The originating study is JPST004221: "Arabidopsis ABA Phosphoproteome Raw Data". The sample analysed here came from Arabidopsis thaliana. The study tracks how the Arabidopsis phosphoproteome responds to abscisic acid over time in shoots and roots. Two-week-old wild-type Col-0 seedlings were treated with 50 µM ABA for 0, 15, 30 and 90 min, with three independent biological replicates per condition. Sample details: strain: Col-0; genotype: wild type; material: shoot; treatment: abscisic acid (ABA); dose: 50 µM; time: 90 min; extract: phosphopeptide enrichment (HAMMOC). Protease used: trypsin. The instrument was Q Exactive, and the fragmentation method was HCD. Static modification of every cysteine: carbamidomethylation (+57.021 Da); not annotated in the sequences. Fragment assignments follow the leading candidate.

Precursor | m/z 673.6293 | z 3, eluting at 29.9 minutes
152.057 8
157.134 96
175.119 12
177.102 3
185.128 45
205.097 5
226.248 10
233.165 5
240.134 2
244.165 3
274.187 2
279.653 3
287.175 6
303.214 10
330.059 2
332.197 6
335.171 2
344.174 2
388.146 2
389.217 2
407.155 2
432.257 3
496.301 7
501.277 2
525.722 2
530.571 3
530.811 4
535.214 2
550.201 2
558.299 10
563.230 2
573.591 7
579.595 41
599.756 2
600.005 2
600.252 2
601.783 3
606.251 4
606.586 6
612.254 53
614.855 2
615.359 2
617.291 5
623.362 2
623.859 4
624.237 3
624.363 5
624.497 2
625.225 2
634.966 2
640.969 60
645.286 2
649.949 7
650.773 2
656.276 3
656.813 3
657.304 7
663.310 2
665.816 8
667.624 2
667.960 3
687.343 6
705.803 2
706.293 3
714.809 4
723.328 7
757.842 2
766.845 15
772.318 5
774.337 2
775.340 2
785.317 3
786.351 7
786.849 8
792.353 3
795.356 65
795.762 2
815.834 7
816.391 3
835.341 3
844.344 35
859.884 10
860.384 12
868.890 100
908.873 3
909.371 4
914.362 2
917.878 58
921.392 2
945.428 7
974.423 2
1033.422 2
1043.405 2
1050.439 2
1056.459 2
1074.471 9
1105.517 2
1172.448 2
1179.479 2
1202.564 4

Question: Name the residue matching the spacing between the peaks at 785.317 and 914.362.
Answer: It works out to 129.045, which fits glutamate (E) (residue mass 129.043).

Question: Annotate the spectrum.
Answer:
mz,ion
175.119,y1
303.214,y2
432.257,y3
656.276,y5
785.317,y6
914.362,y7
1043.405,y8
1172.448,y9
650.773,y10^2+
714.809,y11^2+
772.318,y12^2+
815.834,y13^2+
844.344,y14^2+
563.230,y14^3+
917.878,y15^2+
612.254,y15^3+
974.423,y16^2+
649.949,y16^3+
185.128,b2
332.197,b3
389.217,b4
1105.517,b10
501.277,y4-98
558.299,y5-98
279.653,y5-98^2+
687.343,y6-98
344.174,y6-98^2+
816.391,y7-98
945.428,y8-98
1074.471,y9-98
1202.564,y10-98
601.783,y10-98^2+
665.816,y11-98^2+
705.803,y11-18^2+
706.293,y11-17^2+
723.328,y12-98^2+
766.845,y13-98^2+
795.356,y14-98^2+
835.341,y14-18^2+
868.890,y15-98^2+
908.873,y15-18^2+
909.371,y15-17^2+
157.134,a2
640.969,prec-98^3+
667.624,prec-18^3+
177.102,int(FG-28)
205.097,int(FG)
388.146,int(GSDQ)
407.155,int(FGSD)
667.960,prec-18^3+ iso1

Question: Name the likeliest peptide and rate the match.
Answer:
- ALFGSDQKEEEEGS[Phospho]EKR, probability 99%